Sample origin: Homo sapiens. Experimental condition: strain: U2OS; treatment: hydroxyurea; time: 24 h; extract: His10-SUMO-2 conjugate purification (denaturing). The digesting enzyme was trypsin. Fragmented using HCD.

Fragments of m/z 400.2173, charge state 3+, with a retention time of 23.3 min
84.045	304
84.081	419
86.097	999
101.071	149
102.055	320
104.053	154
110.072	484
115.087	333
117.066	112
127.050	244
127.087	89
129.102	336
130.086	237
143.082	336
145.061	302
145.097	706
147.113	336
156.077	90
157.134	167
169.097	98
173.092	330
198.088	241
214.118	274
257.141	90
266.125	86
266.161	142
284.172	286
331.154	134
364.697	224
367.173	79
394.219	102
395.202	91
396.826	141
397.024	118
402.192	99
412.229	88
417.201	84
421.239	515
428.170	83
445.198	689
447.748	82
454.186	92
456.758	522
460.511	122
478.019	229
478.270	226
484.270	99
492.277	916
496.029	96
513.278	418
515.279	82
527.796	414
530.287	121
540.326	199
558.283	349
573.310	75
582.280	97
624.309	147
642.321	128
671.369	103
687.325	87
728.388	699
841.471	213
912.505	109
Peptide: [Carbamyl]-TAAALGMHQKK (99%)
Calculated mass: 1197.6288 Da
Bond coverage: 8 of 10
Neutral mass: 1197.630 Da
Order not shown by the fragments: H8-K10
Fragment ions:
84.045	immonium Q-NH3
84.081	immonium K-NH3
86.097	immonium L/I
101.071	immonium Q
104.053	immonium M
110.072	immonium H
115.087	AA-CO internal
117.066	a1
129.102	y1-H2O
130.086	y1-NH3
143.082	AA internal
145.061	b1
147.113	y1
198.088	b2-H2O
214.118	AAA internal
266.125	HQ internal
364.697	y6^2+
394.219	HQK internal
421.239	y7^2+
454.186	GMHQ internal
456.758	y8^2+
492.277	y9^2+
527.796	y10^2+
540.326	y4
671.369	y5
728.388	y6
841.471	y7
912.505	y8